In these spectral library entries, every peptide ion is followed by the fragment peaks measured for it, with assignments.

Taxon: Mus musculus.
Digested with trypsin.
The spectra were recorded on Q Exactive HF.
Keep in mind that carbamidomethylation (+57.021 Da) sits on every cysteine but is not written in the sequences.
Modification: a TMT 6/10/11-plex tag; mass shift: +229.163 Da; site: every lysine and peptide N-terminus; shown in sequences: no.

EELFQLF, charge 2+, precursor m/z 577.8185
```
120.081 91.3 <immonium F>
166.086 10.6 <y1>
211.180 7.4
230.170 29.6 <tag ion>
259.106 7.2
285.009 8.5
286.009 8.0
359.212 12.1 <b1>
460.259 9.0 <a2>
488.255 100.0 <b2>
517.282 13.6
573.344 14.8 <a3>
601.339 70.8 <b3>
709.459 13.0
709.494 13.0
727.658 7.9
748.407 13.8 <b4>
```
Confidence: high

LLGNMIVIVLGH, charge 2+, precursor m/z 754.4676
```
120.081 28.5
156.077 81.3 <y1>
185.165 10.7
195.088 11.8 <y2-H2O>
213.098 46.0 <y2>
230.170 77.4 <tag ion>
301.979 9.3
343.253 15.6 <b1>
376.276 12.3
571.873 11.1
627.403 79.4 <b4>
709.219 37.2
758.443 100.0 <b5>
843.529 12.0 <a6>
871.527 46.6 <b6>
970.598 35.4 <b7>
```
Confidence: high

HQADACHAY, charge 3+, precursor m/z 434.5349
```
133.043 10.9 <immonium C(cam)>
136.076 12.3 <immonium Y>
136.087 18.5
141.103 6.5
155.082 4.1
157.061 3.9
158.093 7.2
164.082 6.0
165.055 4.3
170.121 22.4
173.150 10.6
174.088 5.5
175.119 25.8
176.160 9.7
182.082 9.2 <y1>
184.119 9.0 <b1++>
185.129 5.2
186.153 6.3
188.092 14.7
188.160 4.0
192.632 15.2
196.145 4.6
197.129 7.0
199.072 5.4
209.104 7.0
221.104 5.5
225.098 4.4
227.067 4.4
230.171 100.0 <tag ion>
240.098 4.9
248.148 15.6 <b2++>
248.181 12.7
257.171 13.2
261.156 7.5
283.666 4.1 <b3++>
297.682 4.4
300.687 4.3
301.244 9.6
329.239 10.6
332.666 10.9 <b4-NH3++>
335.491 6.1
336.131 5.3
339.235 11.5 <a1>
341.180 14.5 <b4++>
356.203 7.3
367.230 36.0 <b1>
376.276 51.1
402.241 9.0
457.298 14.6
495.288 4.4 <b2>
505.318 4.7
513.336 12.3
532.367 9.2
566.362 6.5
594.357 5.9
600.368 11.3
664.327 4.6 <b4-NH3>
681.353 10.0 <b4>
704.415 5.2
711.404 4.6
712.419 4.7
713.419 5.7
729.409 5.2
752.390 5.7 <b5>
```
Confidence: high